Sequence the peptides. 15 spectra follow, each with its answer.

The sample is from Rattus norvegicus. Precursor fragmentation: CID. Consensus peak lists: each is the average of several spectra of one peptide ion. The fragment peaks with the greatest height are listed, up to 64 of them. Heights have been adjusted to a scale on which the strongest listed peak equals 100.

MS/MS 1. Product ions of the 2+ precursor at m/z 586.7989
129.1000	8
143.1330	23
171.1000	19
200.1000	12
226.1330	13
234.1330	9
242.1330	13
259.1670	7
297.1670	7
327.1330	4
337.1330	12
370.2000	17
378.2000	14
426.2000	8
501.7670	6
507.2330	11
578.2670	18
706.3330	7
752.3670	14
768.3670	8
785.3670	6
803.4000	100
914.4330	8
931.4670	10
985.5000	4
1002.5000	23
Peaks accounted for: y4 (378.2000), y5 +E (507.2330), y6 +A (578.2670), y7 +Q (706.3330), y8 +P (803.4000), y9 +Q (931.4670), y10 +A (1002.5000), b4 (370.2000), y1-18 (129.1000), y8-18 (785.3670), y9-17 (914.4330), int AQ (200.1000), int PQAE (426.2000)
Hits:
1) AVAQPQAEGSSK | very high, 99%
Modified residues: none; Explained intensity: 63%; Residues whose order the peaks leave open: A1-V2, G9-K12

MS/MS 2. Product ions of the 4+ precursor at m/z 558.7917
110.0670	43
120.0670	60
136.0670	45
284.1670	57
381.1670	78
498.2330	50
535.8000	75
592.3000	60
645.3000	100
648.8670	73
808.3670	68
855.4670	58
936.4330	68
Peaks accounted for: y2 +HK (284.1670), y7 (855.4670), y11^2 (592.3000), y12^2 +L (648.8670), b4 (498.2330), b5 +F (645.3000), b6 +Y (808.3670), b7 +Q (936.4330), b3-18 (381.1670), imm H (110.0670)
Hits:
1) NFHVFYQLLSGASEELLHK | high, 90%
Modified residues: none; Explained intensity: 78%; Residues whose order the peaks leave open: N1-V4, L9-A12, S13-L17, H18-K19

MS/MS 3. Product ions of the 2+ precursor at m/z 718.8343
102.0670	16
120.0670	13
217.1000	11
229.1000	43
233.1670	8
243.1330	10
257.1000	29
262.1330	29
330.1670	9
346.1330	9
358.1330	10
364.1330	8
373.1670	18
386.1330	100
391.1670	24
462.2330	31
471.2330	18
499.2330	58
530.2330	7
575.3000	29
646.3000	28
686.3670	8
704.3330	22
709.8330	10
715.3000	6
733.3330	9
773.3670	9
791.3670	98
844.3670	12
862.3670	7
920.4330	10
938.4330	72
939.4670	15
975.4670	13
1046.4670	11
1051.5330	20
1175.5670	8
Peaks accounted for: y2 +DK (262.1330), y3 +E (391.1670), y4 +A (462.2330), y5 +L (575.3000), y6 +E (704.3330), y7 +S (791.3670), y8 +F (938.4330), y9 +L (1051.5330), b2 +C(+39.99)L (257.1000), b3 +E (386.1330), b4 +L (499.2330), b5 +F (646.3000), b6 +S (733.3330), b7 +E (862.3670), b8 +L (975.4670), b9 +A (1046.4670), b10 +E (1175.5670), y3-18 (373.1670), y7-18 (773.3670), y8-18 (920.4330), b6-18 (715.3000), b7-18 (844.3670), a2 (229.1000), a3 (358.1330), a4 (471.2330), p-18^2 (709.8330), int LE (243.1330), int SEL (330.1670)
Hits:
1) C(+39.99)LELFSELAEDK | very high, 99%
Modified residues: cyclised carbamidomethylation on C1; Explained intensity: 89%; Residues whose order the peaks leave open: C1-L2, D11-K12

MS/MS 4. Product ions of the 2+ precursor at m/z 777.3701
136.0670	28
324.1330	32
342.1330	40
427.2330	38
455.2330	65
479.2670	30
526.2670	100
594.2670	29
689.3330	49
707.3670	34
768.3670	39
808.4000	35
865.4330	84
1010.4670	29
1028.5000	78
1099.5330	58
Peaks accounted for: y6 (594.2670), y7 +L (707.3670), y8 +T (808.4000), y9 +G (865.4330), y10 +Y (1028.5000), y11 +A (1099.5330), b3 +Q(-17.03)TE (342.1330), b5 +IA (526.2670), b6 +Y (689.3330), y10-18 (1010.4670), p-18^2 (768.3670)
Hits:
1) Q(-17.03)TEIAYGTLDSGSTK | very high, 99%
Modified residues: cyclisation to pyroglutamate on Q1; Explained intensity: 75%; Residues whose order the peaks leave open: Q1-E3, D10-K15

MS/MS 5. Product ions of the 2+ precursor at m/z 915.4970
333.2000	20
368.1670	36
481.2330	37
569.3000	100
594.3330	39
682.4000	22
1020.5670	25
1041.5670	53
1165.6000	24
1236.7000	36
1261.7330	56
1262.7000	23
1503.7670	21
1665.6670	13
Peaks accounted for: y5 (569.3000), y6 +L (682.4000), y10 (1165.6000), y11 +A (1236.7000), b3 +Q(-17.03)QQ (368.1670), b4 +L (481.2330), b5 +L (594.3330), b9 (1020.5670), b11 +QL (1261.7330)
Hits:
1) Q(-17.03)QQLLAQNLQLPPEAR | high, 90%
Modified residues: cyclisation to pyroglutamate on Q1; Explained intensity: 74%; Residues whose order the peaks leave open: Q1-Q3, Q7-L9, P12-R16

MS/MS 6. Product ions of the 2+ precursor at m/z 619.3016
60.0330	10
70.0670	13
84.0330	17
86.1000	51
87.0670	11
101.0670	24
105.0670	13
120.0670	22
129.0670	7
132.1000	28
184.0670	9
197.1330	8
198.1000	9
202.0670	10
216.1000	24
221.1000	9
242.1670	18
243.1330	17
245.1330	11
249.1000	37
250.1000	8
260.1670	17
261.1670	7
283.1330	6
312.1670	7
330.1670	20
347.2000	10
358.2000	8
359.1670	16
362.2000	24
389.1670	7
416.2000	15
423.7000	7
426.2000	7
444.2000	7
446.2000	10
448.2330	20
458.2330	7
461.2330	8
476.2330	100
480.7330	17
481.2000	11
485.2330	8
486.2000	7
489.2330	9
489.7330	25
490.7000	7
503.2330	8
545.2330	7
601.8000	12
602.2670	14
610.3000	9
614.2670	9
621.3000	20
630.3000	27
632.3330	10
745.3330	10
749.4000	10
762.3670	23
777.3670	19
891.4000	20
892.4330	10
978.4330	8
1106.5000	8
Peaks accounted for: y1 +L (132.1000), y2 +Q (260.1670), y3 +S (347.2000), y4 +N (461.2330), y7 +PGF (762.3670), b2 +Q(-17.03)H (249.1000), b4 +LN (476.2330), b6 +PG (630.3000), b7 +F (777.3670), b8 +N (891.4000), b8^2 (446.2000), b9 +S (978.4330), b9^2 (489.7330), b10 +Q (1106.5000), y2-17 (243.1330), y3-17 (330.1670), y4-17 (444.2000), y7-17 (745.3330), b9-18^2 (480.7330), b9-17^2 (481.2000), b10-17^2 (545.2330), a2 (221.1000), a4 (448.2330), p-18^2 (610.3000), int SQ (216.1000), imm P (70.0670), b2 iso1 (250.1000), y2 iso1 (261.1670)
Hits:
1) Q(-17.03)HLNPGFNSQL | very high, 99%
Modified residues: cyclisation to pyroglutamate on Q1; Explained intensity: 54%; Residues whose order the peaks leave open: Q1-H2, L3-N4, P5-G6

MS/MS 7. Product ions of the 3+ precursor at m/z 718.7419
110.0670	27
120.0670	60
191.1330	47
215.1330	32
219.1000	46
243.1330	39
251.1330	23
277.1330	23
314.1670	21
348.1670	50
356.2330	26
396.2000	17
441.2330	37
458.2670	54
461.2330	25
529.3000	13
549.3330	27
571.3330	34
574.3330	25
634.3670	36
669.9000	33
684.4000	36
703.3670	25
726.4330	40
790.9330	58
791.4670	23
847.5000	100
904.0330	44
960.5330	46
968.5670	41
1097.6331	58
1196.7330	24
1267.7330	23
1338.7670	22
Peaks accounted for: y3 +PWR (458.2670), y4 +L (571.3330), y5 +L (684.4000), y6 +Y (847.5000), y7 +L (960.5330), y8 +H (1097.6331), y8^2 (549.3330), y9 +V (1196.7330), y10 +A (1267.7330), y10^2 (634.3670), y11 +A (1338.7670), y11^2 (669.9000), y12^2 +L (726.4330), y13^2 +E (790.9330), y15^2 +LL (904.0330), y16^2 +E (968.5670), b3 +AFE (348.1670), b4 +L (461.2330), b5 +L (574.3330), b6 +E (703.3670), y3-17 (441.2330), int EL (243.1330), int ELA (314.1670)
Hits:
1) AFELLELAAVHLYLLPWR | very high, 99%
Modified residues: none; Explained intensity: 73%; Residues whose order the peaks leave open: A1-F2, P16-R18

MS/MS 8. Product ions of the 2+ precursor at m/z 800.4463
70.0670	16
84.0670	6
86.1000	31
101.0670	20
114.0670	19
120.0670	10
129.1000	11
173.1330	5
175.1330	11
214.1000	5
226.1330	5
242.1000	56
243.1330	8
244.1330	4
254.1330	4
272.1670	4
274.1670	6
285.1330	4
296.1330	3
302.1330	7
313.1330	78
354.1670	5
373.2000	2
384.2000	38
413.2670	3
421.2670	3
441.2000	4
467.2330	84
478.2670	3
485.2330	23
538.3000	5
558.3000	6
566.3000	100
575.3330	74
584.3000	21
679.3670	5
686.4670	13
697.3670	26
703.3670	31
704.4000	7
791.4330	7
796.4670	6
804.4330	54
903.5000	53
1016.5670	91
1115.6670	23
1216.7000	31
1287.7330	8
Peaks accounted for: y3 +FVR (421.2670), y4 +G (478.2670), y5 +P (575.3330), y6 +Q (703.3670), y7 +T (804.4330), y8 +V (903.5000), y9 +I (1016.5670), y10 +V (1115.6670), y11 +T (1216.7000), y12 +A (1287.7330), b4 (384.2000), b5 +T (485.2330), b6 +V (584.3000), b7 +I (697.3670), b8 +V (796.4670), y5-17 (558.3000), b3-17 (296.1330), b5-18 (467.2330), b6-18 (566.3000), b7-18 (679.3670), p-18^2 (791.4330), int TVIV (413.2670), imm P (70.0670)
Hits:
1) (+42.01)-AQAATVIVTQPGFVR | very high, 99%
Modified residues: acetylation on the N-terminus; Explained intensity: 68%; Residues whose order the peaks leave open: A1-A3, F13-R15

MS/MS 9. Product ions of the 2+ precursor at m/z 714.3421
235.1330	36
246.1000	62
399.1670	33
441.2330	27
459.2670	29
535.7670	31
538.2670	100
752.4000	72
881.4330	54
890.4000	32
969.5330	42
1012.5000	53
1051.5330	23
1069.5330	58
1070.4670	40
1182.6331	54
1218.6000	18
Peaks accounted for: y3 +HER (441.2330), y4 +P (538.2670), y6 +TL (752.4000), y7 +E (881.4330), y8 +M (1012.5000), y9 +G (1069.5330), y10 +I (1182.6331), b2 +MN (246.1000), b8 (890.4000), y9-18 (1051.5330), b4-17 (399.1670)
Hits:
1) MNIGMETLPHER | very high, 99%
Modified residues: none; Explained intensity: 74%; Residues whose order the peaks leave open: M1-N2, T7-L8, H10-R12

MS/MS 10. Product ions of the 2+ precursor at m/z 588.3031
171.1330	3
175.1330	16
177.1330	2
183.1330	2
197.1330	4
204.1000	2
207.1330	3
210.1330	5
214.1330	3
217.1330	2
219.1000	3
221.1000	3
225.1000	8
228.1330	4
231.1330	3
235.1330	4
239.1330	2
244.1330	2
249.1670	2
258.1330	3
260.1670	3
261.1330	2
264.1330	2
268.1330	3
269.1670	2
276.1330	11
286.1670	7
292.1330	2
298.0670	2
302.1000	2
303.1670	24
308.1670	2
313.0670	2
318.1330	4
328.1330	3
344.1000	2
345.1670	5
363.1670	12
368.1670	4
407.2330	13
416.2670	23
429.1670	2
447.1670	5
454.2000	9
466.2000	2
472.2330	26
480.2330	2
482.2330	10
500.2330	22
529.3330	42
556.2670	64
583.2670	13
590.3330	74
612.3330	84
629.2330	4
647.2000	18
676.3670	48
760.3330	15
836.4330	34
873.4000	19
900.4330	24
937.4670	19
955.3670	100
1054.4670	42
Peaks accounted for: y2 +QR (303.1670), y3 +I (416.2670), y4 +L (529.3330), y5 +M(+15.99) (676.3670), y6^2 +H (407.2330), y7 +S (900.4330), b3 +AGF (276.1330), b4 +S (363.1670), b5 +H (500.2330), b7 +M(+15.99)L (760.3330), b8 +I (873.4000), b3-18 (258.1330), b4-18 (345.1670), b5-18 (482.2330), b6-18 (629.2330), b9-64 (937.4670), a5 (472.2330)
Hits:
1) AGFSHM(+15.99)LIQR | very high, 99%
Modified residues: oxidation on M6; Explained intensity: 36%; Residues whose order the peaks leave open: A1-F3, Q9-R10

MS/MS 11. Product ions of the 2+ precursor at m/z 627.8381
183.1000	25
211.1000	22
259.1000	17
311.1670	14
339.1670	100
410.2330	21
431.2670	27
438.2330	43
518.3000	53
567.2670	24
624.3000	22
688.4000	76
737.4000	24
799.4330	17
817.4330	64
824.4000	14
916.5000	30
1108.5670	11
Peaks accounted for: y4 (431.2670), y5 +S (518.3000), y7 +GL (688.4000), y8 +E (817.4330), y9 +V (916.5000), b2 +Q(-17.03)V (211.1000), b3 +Q (339.1670), b4 +V (438.2330), b5 +E (567.2670), b6 +G (624.3000), b7 +L (737.4000), b8 +S (824.4000), b11 +GNI (1108.5670), y8-18 (799.4330), a3 (311.1670), int SGN (259.1000)
Hits:
1) Q(-17.03)VQVEGLSGNIK | very high, 99%
Modified residues: cyclisation to pyroglutamate on Q1; Explained intensity: 92%; Residues whose order the peaks leave open: Q1-V2, G9-I11

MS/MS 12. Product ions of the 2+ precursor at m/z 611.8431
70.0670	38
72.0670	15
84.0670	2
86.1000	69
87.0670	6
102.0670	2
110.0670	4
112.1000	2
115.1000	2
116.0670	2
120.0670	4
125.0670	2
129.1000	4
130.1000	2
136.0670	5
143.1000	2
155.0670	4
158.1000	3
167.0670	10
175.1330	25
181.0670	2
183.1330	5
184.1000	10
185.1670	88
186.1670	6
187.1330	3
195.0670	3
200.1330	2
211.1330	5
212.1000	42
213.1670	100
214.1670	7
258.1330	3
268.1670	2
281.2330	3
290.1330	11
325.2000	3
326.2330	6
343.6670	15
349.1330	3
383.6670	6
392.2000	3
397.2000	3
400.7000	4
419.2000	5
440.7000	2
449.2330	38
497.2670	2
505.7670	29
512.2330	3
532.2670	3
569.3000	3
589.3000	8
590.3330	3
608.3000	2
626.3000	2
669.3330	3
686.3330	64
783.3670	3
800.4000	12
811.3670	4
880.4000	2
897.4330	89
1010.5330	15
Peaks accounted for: y3 +EDR (419.2000), y4 +L (532.2670), y5 +G (589.3000), y6 +P (686.3330), y6^2 (343.6670), y7 +N (800.4000), y7^2 (400.7000), y8 +P (897.4330), y8^2 (449.2330), y9 +L (1010.5330), y9^2 (505.7670), b2 +LV (213.1670), b3 +L (326.2330), y6-17 (669.3330), y7-17 (783.3670), y7-17^2 (392.2000), y8-17 (880.4000), y8-17^2 (440.7000), y9-17^2 (497.2670), a2 (185.1670), int PN (212.1000), int PGL (268.1670), int PGLED (512.2330), int PNPGLE (608.3000), imm P (70.0670), a2 iso1 (186.1670), b2 iso1 (214.1670)
Hits:
1) LVLPNPGLEDR | very high, 99%
Modified residues: none; Explained intensity: 71%; Residues whose order the peaks leave open: L1-V2, E9-R11

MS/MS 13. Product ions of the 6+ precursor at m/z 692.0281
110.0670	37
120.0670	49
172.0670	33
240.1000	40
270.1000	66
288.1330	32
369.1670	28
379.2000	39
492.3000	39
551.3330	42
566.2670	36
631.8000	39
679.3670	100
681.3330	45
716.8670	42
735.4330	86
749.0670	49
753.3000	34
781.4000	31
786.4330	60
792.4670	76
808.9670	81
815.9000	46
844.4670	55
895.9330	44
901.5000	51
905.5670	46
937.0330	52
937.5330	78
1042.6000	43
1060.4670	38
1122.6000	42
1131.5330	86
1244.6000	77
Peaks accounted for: y5 (551.3330), y7 +GA (679.3670), y8 +L (792.4670), y9 +L (905.5670), y10 +H (1042.6000), y14^2 (735.4330), y15^2 +F (808.9670), y16^2 +A (844.4670), y17^2 +N (901.5000), y18^2 +A (937.0330), y22^2 (1122.6000), y23^3 +I (786.4330), b12^2 (631.8000), b13^2 +V (681.3330), b14^2 +A (716.8670), b15^2 +E (781.4000), b18^2 +SAA (895.9330), b2-18 (240.1000), b7-18 (753.3000), b10-18 (1060.4670), b11-18 (1131.5330), b11-18^2 (566.2670), b12-18 (1244.6000), b16-18^2 (815.9000), int LQHL (492.3000), y18^2 iso1 (937.5330)
Hits:
1) EQNGDNLVHAAIVAESAAIGNAEANAFSVLQHLLGAGPHIK | high, 90%
Modified residues: none; Explained intensity: 81%; Residues whose order the peaks leave open: E1-I12, S16-A18, G20-E23, S28-Q31, G35-A36, G37-K41

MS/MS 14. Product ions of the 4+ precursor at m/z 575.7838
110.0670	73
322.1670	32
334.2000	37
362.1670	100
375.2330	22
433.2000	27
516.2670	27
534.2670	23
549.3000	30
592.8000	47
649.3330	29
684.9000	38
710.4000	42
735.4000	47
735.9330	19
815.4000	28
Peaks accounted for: y3 +SLR (375.2330), y6 +PTH (710.4000), y9^2 +AC(+57.02)R (549.3000), y10^2 +S (592.8000), y11^2 +L (649.3330), y13^2 +TA (735.4000), y14^2 +C(+57.02) (815.4000), b5 (534.2670), b5-18 (516.2670), a3 (334.2000)
Hits:
1) Q(-17.03)LHATHC(+57.02)TALSAC(+57.02)RPTHSLR | high, 90%
Modified residues: cyclisation to pyroglutamate on Q1, carbamidomethylation on C7 and carbamidomethylation on C13; Explained intensity: 53%; Residues whose order the peaks leave open: Q1-T5, T8-A9, A12-R14, P15-H17, S18-R20

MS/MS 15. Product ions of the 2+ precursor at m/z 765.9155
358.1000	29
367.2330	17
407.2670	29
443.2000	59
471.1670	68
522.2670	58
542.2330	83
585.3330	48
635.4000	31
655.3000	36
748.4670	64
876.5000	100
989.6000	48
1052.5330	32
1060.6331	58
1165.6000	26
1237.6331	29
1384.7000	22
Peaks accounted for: y3 +LFK (407.2670), y5 +ID (635.4000), y6 +I (748.4670), y7 +Q (876.5000), y8 +L (989.6000), y9 +A (1060.6331), b3 +Q(-17.03)DM (358.1000), b5 +LA (542.2330), b6 +L (655.3000), b11 (1237.6331), b12 +F (1384.7000)
Hits:
1) Q(-17.03)DMLALQIIDLFK | very high, 99%
Modified residues: cyclisation to pyroglutamate on Q1; Explained intensity: 63%; Residues whose order the peaks leave open: Q1-M3, I9-D10